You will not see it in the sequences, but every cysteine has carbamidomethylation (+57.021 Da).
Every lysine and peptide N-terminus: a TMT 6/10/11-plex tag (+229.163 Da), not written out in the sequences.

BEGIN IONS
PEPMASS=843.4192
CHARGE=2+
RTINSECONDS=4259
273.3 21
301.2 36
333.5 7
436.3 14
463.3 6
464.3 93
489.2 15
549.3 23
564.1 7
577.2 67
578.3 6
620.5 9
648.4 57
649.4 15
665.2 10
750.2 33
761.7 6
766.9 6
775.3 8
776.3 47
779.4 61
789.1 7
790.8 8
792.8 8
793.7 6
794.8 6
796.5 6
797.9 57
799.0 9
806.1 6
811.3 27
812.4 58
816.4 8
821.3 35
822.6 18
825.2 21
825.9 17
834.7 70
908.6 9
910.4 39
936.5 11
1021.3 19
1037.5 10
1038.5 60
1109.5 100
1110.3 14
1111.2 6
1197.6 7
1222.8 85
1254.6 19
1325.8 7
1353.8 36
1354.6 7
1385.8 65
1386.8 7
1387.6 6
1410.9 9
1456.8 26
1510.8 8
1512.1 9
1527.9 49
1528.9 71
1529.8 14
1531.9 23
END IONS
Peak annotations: y5 at 489.2, y7 at 750.2, y8 at 910.4, y9 at 1038.5, y10 at 1109.5, y11 at 1222.8, y12 at 1385.8, b1 at 301.2, b2 at 464.3, b3 at 577.2, b4 at 648.4, b5 at 776.3, b6 at 936.5, b7 at 1037.5, b8 at 1197.6, b9 at 1254.6, b10 at 1353.8, b11 at 1410.9, y9-NH3 at 1021.3, a1 at 273.3, a2 at 436.3, a3 at 549.3, a4 at 620.5, prec-H2O++ at 834.7, b3 M+1 at 578.3, b10 M+1 at 1354.6, y12 M+1 at 1386.8
Top hit: AYLAQCTCGVGTR
Posterior probability: 99%
Modified residues: only the fixed ones; Protein match: Kinesin-like protein (PAPYR_8647, A0ABQ8UA72); Residues: 395-407; Protein's organism: Paratrimastix pyriformis

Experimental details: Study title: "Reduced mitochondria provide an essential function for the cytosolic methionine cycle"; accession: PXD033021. Sample from Paratrimastix pyriformis. Sample conditions: material: cells; tmt channels: differential centrifugation subcellular fractions (LOPIT). Enzymatic digestion was performed using trypsin. Spectra were acquired by CID fragmentation; the instrument was Orbitrap Fusion. Fragment masses are of low resolution, good to about 0.5 m/z.